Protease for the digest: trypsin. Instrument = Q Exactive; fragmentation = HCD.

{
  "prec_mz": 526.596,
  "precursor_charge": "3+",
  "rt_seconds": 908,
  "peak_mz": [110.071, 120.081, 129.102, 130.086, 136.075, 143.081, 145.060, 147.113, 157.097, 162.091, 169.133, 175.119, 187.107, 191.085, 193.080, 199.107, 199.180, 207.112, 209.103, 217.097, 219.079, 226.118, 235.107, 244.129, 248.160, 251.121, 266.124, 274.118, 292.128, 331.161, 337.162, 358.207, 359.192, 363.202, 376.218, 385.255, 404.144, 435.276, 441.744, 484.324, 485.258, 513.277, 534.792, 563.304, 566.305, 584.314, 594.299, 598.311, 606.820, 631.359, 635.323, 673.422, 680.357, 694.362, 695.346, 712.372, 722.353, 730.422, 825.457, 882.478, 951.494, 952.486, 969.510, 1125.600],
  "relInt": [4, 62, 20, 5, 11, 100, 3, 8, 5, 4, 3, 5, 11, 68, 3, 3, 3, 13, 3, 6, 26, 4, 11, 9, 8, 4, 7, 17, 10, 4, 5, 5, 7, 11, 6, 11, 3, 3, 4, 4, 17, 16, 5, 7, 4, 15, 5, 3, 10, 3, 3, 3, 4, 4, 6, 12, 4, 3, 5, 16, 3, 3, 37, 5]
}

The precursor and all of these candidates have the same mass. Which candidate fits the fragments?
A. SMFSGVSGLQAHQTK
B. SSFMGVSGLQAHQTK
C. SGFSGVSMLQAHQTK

Select A (SMFSGVSGLQAHQTK).

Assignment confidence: 99%
Labelled peaks: 110.071 -> immonium H, 120.081 -> immonium F, 129.102 -> y_1-H2O, 130.086 -> y_1-NH3, 145.060 -> int SG, 147.113 -> y_1, 157.097 -> int GV, 187.107 -> int VS, 191.085 -> a_2, 207.112 -> int FS-CO, 209.103 -> int AH, 217.097 -> int FS-H2O, 219.079 -> b_2, 226.118 -> int SGV-H2O, 235.107 -> int FS, 244.129 -> int SGV, 248.160 -> y_2, 266.124 -> int HQ, 274.118 -> int FSG-H2O, 292.128 -> int FSG, 331.161 -> int SGVS, 337.162 -> int QAH, 358.207 -> y_3-H2O, 359.192 -> y_3-NH3, 376.218 -> y_3, 441.744 -> y_8²⁺, 485.258 -> y_9²⁺, 513.277 -> y_4, 534.792 -> y_10²⁺, 563.304 -> y_11²⁺, 566.305 -> y_5-H2O, 584.314 -> y_5, 598.311 -> y_12-NH3²⁺, 606.820 -> y_12²⁺, 680.357 -> y_13²⁺, 694.362 -> y_6-H2O, 695.346 -> y_6-NH3, 712.372 -> y_6, 825.457 -> y_7, 882.478 -> y_8, 951.494 -> y_9-H2O, 952.486 -> y_9-NH3, 969.510 -> y_9, 1125.600 -> y_11